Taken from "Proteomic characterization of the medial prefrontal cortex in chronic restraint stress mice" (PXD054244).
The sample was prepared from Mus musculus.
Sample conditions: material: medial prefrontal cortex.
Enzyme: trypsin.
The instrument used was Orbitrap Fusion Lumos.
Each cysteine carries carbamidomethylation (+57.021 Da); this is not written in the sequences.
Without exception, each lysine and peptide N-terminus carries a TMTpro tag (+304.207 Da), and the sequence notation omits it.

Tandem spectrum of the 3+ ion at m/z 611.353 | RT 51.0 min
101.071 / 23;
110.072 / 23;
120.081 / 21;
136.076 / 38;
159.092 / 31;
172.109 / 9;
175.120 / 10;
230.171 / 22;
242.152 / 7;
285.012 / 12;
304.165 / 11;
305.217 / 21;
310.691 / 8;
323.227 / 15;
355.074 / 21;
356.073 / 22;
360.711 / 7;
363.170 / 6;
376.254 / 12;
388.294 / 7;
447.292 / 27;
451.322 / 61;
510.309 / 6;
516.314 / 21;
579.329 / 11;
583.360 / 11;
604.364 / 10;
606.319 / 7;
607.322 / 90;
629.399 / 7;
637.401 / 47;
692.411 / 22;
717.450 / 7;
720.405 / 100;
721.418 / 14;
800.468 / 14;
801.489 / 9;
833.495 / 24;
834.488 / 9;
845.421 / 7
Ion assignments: 451.322 is y1 +K | 637.401 is y2 +W | 800.468 is y3 +Y | 376.254 is b1 +A | 447.292 is b2 +A | 607.322 is b3 +C | 720.405 is b4 +L | 833.495 is b5 +I | 310.691 is y2-NH3 2+ | 579.329 is a3 | 692.411 is a4 | 242.152 is internal IQ | 363.170 is internal QAY | 101.071 is Q immonium | 136.076 is Y immonium | 159.092 is W immonium | 305.217 is tag ion
Possible sequences:
1. AACLIQAYWK [high]
Intensity explained: 65% | Bond coverage: 8 of 9 | Protein: IQ calmodulin-binding motif-containing protein 1 (Iqcb1, Q8BP00) | Measured neutral mass: 1831.037 Da | Stretches of unproven order: Q6-A7